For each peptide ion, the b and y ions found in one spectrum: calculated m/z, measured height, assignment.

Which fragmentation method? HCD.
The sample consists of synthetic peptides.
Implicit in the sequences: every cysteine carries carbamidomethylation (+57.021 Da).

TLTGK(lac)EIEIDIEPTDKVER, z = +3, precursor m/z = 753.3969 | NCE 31
175.119:69 (y1)
202.119:1 (y3++)
215.139:96 (b2)
266.166:10 (y4++)
373.208:2 (b4)
374.203:7 (y6++)
403.230:9 (y3)
422.730:32 (y7++)
487.251:14 (y8++)
531.325:9 (y4)
543.793:2 (y9++)
573.324:6 (b5)
601.307:27 (y10++)
646.352:3 (y5)
657.849:45 (y11++)
702.367:7 (b6)
722.370:23 (y12++)
747.400:47 (y6)
778.912:24 (y13++)
806.919:6 (b14++)
815.451:28 (b7)
843.433:34 (y14++)
844.452:100 (y7)
943.491:8 (y15++)
944.494:6 (b8)
972.002:14 (y16++)
973.495:40 (y8)
1022.526:57 (y17++)
1057.578:10 (b9)
1086.579:10 (y9)
1172.604:1 (b10)
1201.606:30 (y10)
1314.690:15 (y11)
1443.733:14 (y12)
1556.817:8 (y13)

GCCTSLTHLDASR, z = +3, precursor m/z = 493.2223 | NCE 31
175.119:100 (y1)
218.059:57 (b2)
262.151:12 (y2)
333.188:19 (y3)
349.683:32 (y6++)
378.090:1 (b3)
400.206:46 (y7++)
448.215:53 (y4)
456.749:11 (y8++)
459.184:1 (b8++)
500.265:45 (y9++)
550.788:59 (y10++)
561.299:46 (y5)
573.239:1 (b10++)
630.804:85 (y11++)
799.406:44 (y7)
912.490:18 (y8)
999.522:9 (y9)
1100.569:5 (y10)

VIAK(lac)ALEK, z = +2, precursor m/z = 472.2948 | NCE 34
147.113:10 (y1)
213.160:21 (b2)
276.155:9 (y2)
284.197:1 (b3)
330.700:1 (y5++)
366.219:1 (y6++)
389.239:15 (y3)
422.761:1 (y7++)
460.277:25 (y4)
555.350:1 (b5)
660.393:18 (y5)
731.430:100 (y6)
844.514:19 (y7)

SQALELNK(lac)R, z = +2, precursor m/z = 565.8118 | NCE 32
175.119:19 (y1)
216.098:100 (b2)
287.135:69 (b3)
366.206:2 (y5++)
375.235:5 (y2)
400.219:6 (b4)
422.748:2 (y6++)
458.267:1 (y7++)
489.278:20 (y3)
529.262:3 (b5)
602.362:45 (y4)
642.346:1 (b6)
731.405:67 (y5)
844.489:60 (y6)
915.526:100 (y7)
956.505:1 (b8)
1043.584:1 (y8)

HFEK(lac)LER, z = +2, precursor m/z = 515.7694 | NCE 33
175.119:35 (y1)
285.135:28 (b2)
304.162:3 (y2)
414.177:1 (b3)
417.246:4 (y3)
614.293:5 (b4)
617.362:18 (y4)
727.377:4 (b5)
746.404:65 (y5)
856.420:3 (b6)
893.473:100 (y6)

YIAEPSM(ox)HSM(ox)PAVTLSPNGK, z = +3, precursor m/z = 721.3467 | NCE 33
147.113:86 (y1)
204.134:26 (y2)
277.155:100 (b2)
348.192:33 (b3)
415.230:97 (y4)
502.262:81 (y5)
716.394:39 (y7)
815.462:19 (y8)
843.403:45 (y16++)
943.443:32 (y18++)
983.552:45 (y10)

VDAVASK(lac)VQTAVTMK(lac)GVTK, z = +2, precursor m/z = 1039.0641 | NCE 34
147.113:17 (y1)
215.103:34 (b2)
248.160:16 (y2)
286.140:100 (b3)
347.229:7 (y3)
385.208:18 (b4)
404.250:30 (y4)
456.245:9 (b5)
604.366:34 (y5)
735.407:18 (y6)
743.393:9 (b7)
836.455:37 (y7)
837.443:22 (b15++)
842.462:3 (b8)
935.523:23 (y8)
1006.560:24 (y9)
1107.608:31 (y10)
1235.666:51 (y11)
1334.735:39 (y12)
1534.851:12 (y13)
1621.883:17 (y14)
1692.920:8 (y15)

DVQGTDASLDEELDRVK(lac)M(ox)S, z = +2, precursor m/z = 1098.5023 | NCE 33
215.103:83 (b2)
343.161:55 (b3)
453.201:78 (y3)
708.371:57 (y5)
1309.594:100 (y10)
1422.678:47 (y11)
1509.710:77 (y12)
1695.774:61 (y14)

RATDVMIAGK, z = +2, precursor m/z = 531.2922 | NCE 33
147.113:25 (y1)
204.134:61 (y2)
228.146:1 (b2)
272.148:1 (b5++)
275.171:51 (y3)
329.193:1 (b3)
337.668:3 (b6++)
388.255:10 (y4)
394.210:4 (b7++)
429.729:1 (b8++)
444.220:30 (b4)
458.239:1 (b9++)
519.296:3 (y5)
543.289:37 (b5)
618.364:6 (y6)
674.329:100 (b6)
787.413:54 (b7)
834.439:2 (y8)
858.450:45 (b8)
905.476:2 (y9)
915.472:26 (b9)

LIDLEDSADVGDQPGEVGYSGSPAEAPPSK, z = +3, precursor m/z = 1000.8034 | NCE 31
147.113:16 (y1)
227.175:12 (b2)
234.145:12 (y2)
331.198:16 (y3)
342.202:20 (b3)
398.714:9 (y8++)
428.250:100 (y4)
455.286:6 (b4)
499.287:26 (y5)
584.329:13 (b5)
624.299:2 (y13++)
628.330:10 (y6)
796.420:39 (y8)
815.391:37 (y17++)
857.425:2 (b8)
879.421:9 (y18++)
940.473:23 (y10)
972.452:6 (b9)
1027.505:34 (y11)
1071.520:10 (b10)
1128.542:2 (b11)
1247.590:48 (y13)
1346.659:3 (y14)
1371.627:9 (b13)
1629.776:4 (y17)

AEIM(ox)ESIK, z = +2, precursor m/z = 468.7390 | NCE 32
147.113:35 (y1)
201.087:100 (b2)
260.197:8 (y2)
312.157:5 (y5++)
314.171:6 (b3)
347.229:25 (y3)
368.699:29 (y6++)
461.206:3 (b4)
476.271:29 (y4)
623.307:65 (y5)
677.281:2 (b6)
736.391:97 (y6)
865.434:13 (y7)

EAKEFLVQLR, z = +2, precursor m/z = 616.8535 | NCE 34
175.119:100 (y1)
201.087:4 (b2)
288.203:46 (y2)
329.182:19 (b3)
416.262:45 (y3)
458.225:7 (b4)
515.330:92 (y4)
628.414:29 (y5)
1103.657:19 (y9)